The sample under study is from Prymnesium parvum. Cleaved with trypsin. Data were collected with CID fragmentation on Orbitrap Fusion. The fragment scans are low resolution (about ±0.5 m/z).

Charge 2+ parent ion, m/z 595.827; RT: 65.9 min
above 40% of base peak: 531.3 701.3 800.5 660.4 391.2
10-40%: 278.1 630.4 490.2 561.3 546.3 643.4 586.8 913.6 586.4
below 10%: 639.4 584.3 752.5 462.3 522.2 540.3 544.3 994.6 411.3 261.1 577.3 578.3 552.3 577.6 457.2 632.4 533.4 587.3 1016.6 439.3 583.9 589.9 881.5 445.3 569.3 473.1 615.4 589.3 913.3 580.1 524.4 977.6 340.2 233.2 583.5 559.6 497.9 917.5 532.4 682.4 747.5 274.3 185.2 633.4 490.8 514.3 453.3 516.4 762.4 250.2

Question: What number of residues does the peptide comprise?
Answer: Residues: 11.

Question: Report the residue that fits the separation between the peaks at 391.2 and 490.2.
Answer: The gap is 99.0, which matches valine (V), residue mass 99.1.

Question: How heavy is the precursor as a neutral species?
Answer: 1189.639 Da; that is (m/z − 1.00728) times 2.

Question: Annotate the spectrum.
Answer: 250.2 = a2 | 261.1 = b2-17 | 278.1 = b2 | 391.2 = b3 | 457.2 = y9(2+) | 462.3 = a4 | 473.1 = b4-17 | 490.2 = b4 | 531.3 = y5 | 532.4 = y5 13C | 544.3 = b5-17 | 561.3 = b5 | 586.8 = p-18(2+) | 630.4 = y6 | 632.4 = a6 | 643.4 = b6-17 | 660.4 = b6 | 701.3 = y7 | 800.5 = y8 | 913.6 = y9 | 1016.6 = b10

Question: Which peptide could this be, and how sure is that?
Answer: {"YNIVAVPTGTR": "99%"}

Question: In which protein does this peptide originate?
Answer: Phospholipid scramblase (AB1Y20_020854, A0AB34JYF3), residues 133 to 143.